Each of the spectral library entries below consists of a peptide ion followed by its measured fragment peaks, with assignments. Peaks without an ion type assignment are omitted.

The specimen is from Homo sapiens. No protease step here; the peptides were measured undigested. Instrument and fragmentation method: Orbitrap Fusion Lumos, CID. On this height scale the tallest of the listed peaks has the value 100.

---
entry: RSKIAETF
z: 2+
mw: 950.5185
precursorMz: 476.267
msms:
- [166.086, 13.3, "y1+"]
- [173.092, 2.0, "AE-CO internal"]
- [185.128, 1.4, "IA internal"]
- [201.087, 6.2, "AE internal"]
- [213.087, 2.6, "ET-H2O internal"]
- [231.097, 1.8, "ET internal"]
- [234.158, 2.4, "b4-H2O++"]
- [244.140, 3.0, "b2+"]
- [249.123, 10.1, "y2-H2O+"]
- [267.134, 37.3, "y2+"]
- [284.124, 2.1, "AET-H2O internal"]
- [302.134, 3.6, "AET internal"]
- [334.197, 3.4, "b6-H2O++"]
- [343.203, 7.7, "b6++"]
- [372.235, 12.3, "b3+"]
- [378.166, 3.2, "y3-H2O+"]
- [384.721, 100.0, "b7-H2O++"]
- [393.726, 43.0, "b7++"]
- [449.202, 9.1, "y4-H2O+"]
- [457.324, 8.6, "a4+"]
- [467.261, 2.8, "parent-H2O++"]
- [485.319, 21.1, "b4+"]
- [528.362, 4.5, "a5+"]
- [556.356, 36.7, "b5+"]
- [562.285, 1.2, "y5-H2O+"]
- [657.404, 3.5, "a6+"]
- [667.388, 3.1, "b6-H2O+"]
- [668.374, 4.8, "b6-NH3+"]
- [685.399, 85.7, "b6+"]
- [768.436, 7.8, "b7-H2O+"]
- [786.448, 7.6, "b7+"]
- [795.426, 2.3, "y7+"]
Probability: 99%

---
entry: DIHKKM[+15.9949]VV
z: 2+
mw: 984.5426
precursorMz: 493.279
msms:
- [201.123, 6.1, "a2+"]
- [347.222, 6.2, "y6-CH4SO++"]
- [348.165, 4.5, "b3-H2O+"]
- [364.191, 1.0, "y3+"]
- [366.176, 5.6, "b3+"]
- [379.222, 31.6, "y6++"]
- [385.203, 1.2, "b6++"]
- [403.765, 11.4, "y7-CH4SO++"]
- [425.733, 4.0, "b7-H2O++"]
- [426.227, 2.1, "b7-NH3++"]
- [428.287, 1.6, "y4-CH4SO+"]
- [434.738, 30.8, "b7++"]
- [435.764, 37.3, "y7++"]
- [461.278, 100.0, "parent-CH4SO++"]
- [503.297, 2.0, "KKM[+15.9949]V internal"]
- [556.380, 1.4, "y5-CH4SO+"]
- [620.379, 10.4, "y5+"]
- [622.364, 3.6, "b5+"]
- [751.392, 1.6, "b6-H2O+"]
- [757.439, 8.4, "y6+"]
- [769.401, 1.3, "b6+"]
Probability: 99%

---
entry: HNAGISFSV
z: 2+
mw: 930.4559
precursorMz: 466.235
msms:
- [187.107, 4.9, "y2-H2O+"]
- [205.118, 30.5, "y2+"]
- [235.107, 2.6, "SF internal"]
- [252.109, 2.1, "b2+"]
- [322.139, 1.7, "SFS internal"]
- [334.176, 7.2, "y3-H2O+"]
- [352.186, 12.2, "y3+"]
- [355.174, 6.5, "b7-H2O++"]
- [364.180, 3.1, "b7++"]
- [380.166, 1.7, "b4+"]
- [398.690, 14.5, "b8-H2O++"]
- [407.695, 60.4, "b8++"]
- [421.207, 14.4, "y4-H2O+"]
- [439.218, 78.2, "y4+"]
- [476.226, 1.5, "b5-NH3+"]
- [493.251, 100.0, "b5+"]
- [552.301, 2.0, "y5+"]
- [562.273, 2.8, "b6-H2O+"]
- [580.283, 26.7, "b6+"]
- [709.339, 3.0, "b7-H2O+"]
- [727.351, 65.6, "b7+"]
- [796.372, 6.8, "b8-H2O+"]
- [814.383, 40.2, "b8+"]
Probability: 99%

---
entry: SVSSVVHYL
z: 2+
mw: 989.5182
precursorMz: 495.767
msms:
- [159.113, 22.4, "a2+"]
- [187.107, 12.1, "b2+"]
- [256.129, 3.4, "b3-H2O+"]
- [274.139, 4.8, "b3+"]
- [295.165, 5.3, "y2+"]
- [343.161, 2.6, "b4-H2O+"]
- [393.709, 3.9, "y7-H2O++"]
- [402.715, 5.1, "y7++"]
- [421.208, 4.0, "b8-H2O++"]
- [430.214, 2.7, "b8++"]
- [432.220, 9.1, "y3+"]
- [442.229, 17.2, "b5-H2O+"]
- [460.240, 15.0, "b5+"]
- [531.292, 54.8, "y4+"]
- [541.297, 3.4, "b6-H2O+"]
- [630.361, 5.6, "y5+"]
- [696.366, 5.0, "b7+"]
- [717.391, 9.1, "y6+"]
- [804.425, 100.0, "y7+"]
- [859.423, 7.1, "b8+"]
Probability: 99%

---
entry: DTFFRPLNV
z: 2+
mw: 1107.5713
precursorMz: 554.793
msms:
- [189.087, 7.2, "a2+"]
- [217.082, 13.4, "b2+"]
- [232.129, 11.7, "y2+"]
- [325.187, 1.4, "PLN internal"]
- [346.139, 41.2, "b3-H2O+"]
- [364.150, 8.5, "b3+"]
- [442.265, 90.9, "y4+"]
- [446.755, 46.5, "y7++"]
- [451.245, 2.0, "FFR internal"]
- [483.221, 2.9, "a4+"]
- [487.248, 11.6, "b8-H2O++"]
- [487.741, 10.8, "b8-NH3++"]
- [493.206, 2.6, "b4-H2O+"]
- [496.253, 82.0, "b8++"]
- [511.219, 17.9, "b4+"]
- [598.367, 50.5, "y5+"]
- [649.312, 9.4, "b5-H2O+"]
- [667.319, 100.0, "b5+"]
- [745.435, 72.6, "y6+"]
- [859.447, 3.0, "b7-H2O+"]
- [877.456, 24.4, "b7+"]
- [892.505, 56.4, "y7+"]
- [973.487, 2.3, "b8-H2O+"]
- [991.503, 14.6, "b8+"]
Probability: 99%

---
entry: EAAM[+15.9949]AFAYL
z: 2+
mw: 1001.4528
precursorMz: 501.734
msms:
- [207.112, 8.0, "AY-CO internal"]
- [235.107, 9.8, "AY internal"]
- [295.165, 27.4, "y2+"]
- [366.202, 61.5, "y3+"]
- [401.147, 1.4, "b4-H2O+"]
- [419.161, 4.2, "b4+"]
- [426.198, 1.0, "b5-CH4SO+"]
- [472.186, 2.1, "b5-H2O+"]
- [513.269, 5.2, "y4+"]
- [584.307, 3.2, "y5+"]
- [619.254, 3.2, "b6-H2O+"]
- [637.265, 100.0, "b6+"]
- [690.292, 5.5, "b7-H2O+"]
- [708.302, 43.3, "b7+"]
- [853.353, 12.9, "b8-H2O+"]
- [871.365, 68.1, "b8+"]
Probability: 99%